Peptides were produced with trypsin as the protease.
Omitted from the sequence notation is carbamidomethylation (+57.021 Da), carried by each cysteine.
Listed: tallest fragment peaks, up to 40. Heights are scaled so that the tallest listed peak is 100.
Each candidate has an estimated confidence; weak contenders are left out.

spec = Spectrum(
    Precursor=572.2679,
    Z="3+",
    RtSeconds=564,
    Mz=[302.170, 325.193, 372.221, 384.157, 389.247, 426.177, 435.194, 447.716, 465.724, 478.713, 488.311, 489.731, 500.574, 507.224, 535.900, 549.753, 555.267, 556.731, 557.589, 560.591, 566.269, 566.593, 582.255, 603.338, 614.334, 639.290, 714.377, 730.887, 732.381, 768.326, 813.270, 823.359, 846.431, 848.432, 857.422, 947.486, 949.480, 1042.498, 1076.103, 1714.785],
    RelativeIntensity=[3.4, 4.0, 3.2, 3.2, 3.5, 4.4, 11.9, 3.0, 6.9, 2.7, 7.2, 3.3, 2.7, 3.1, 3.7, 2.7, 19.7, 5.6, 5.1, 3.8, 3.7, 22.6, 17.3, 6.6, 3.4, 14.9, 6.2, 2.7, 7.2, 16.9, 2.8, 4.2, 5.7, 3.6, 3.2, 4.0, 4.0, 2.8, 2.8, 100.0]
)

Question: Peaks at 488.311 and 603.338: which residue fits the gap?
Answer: It works out to 115.027, which fits aspartate (D) (residue mass 115.027).

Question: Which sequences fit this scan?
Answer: RDYFGETNEDVNKK (confident, 99%)

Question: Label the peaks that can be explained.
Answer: {"302.170": "y5++", "372.221": "y3-NH3", "389.247": "y3", "426.177": "b7-H2O++", "435.194": "b3", "465.724": "y8-NH3++", "488.311": "y4", "556.731": "b9++", "566.269": "prec-H2O+++", "566.593": "prec-NH3+++", "582.255": "b4", "603.338": "y5", "639.290": "b5", "714.377": "y6-H2O", "732.381": "y6", "768.326": "b6", "846.431": "y7", "947.486": "y8", "1714.785": "prec"}

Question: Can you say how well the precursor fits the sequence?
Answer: The calculated m/z is 572.2726, so the error is -8.1 ppm.

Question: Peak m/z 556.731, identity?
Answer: At m/z 556.731 the ion is b9++, which denotes the first 9 residues (RDYFGETNE), charge 2+.

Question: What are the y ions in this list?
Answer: y3, y4, y5, y6, y7 and y8.